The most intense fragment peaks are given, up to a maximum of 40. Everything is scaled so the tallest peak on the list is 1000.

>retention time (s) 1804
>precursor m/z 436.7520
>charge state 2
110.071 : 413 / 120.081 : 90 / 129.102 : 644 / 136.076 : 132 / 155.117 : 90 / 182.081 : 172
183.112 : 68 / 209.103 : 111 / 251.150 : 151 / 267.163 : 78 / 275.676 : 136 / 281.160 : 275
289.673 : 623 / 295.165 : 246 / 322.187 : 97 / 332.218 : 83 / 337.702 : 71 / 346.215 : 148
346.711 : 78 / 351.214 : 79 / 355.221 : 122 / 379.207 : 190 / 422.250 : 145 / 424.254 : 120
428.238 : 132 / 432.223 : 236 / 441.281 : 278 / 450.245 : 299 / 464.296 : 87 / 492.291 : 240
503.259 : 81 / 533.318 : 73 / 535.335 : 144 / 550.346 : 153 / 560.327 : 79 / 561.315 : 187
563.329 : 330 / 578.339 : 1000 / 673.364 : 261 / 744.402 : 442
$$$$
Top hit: KAGLAHLY
How sure: uncertain
Alternative assignments: KAGIAHLY, uncertain
Peaks accounted for (top candidate): 110.071 = imm H | 136.076 = imm Y | 182.081 = y1 | 183.112 = b2-NH3 | 209.103 = internal-AH | 251.150 = internal-HL | 281.160 = b6-NH3++ | 289.673 = b6++ | 295.165 = y2 | 322.187 = internal-LAH | 337.702 = b7-NH3++ | 346.215 = b7++ | 379.207 = internal-GLAH | 424.254 = b5-NH3 | 428.238 = parent-NH3++ | 432.223 = y3 | 441.281 = b5 | 503.259 = y4 | 550.346 = a6 | 560.327 = b6-H2O | 561.315 = b6-NH3 | 578.339 = b6 | 673.364 = y6 | 744.402 = y7

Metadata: The sample was taken from Homo sapiens. Ion dissociation was performed by HCD.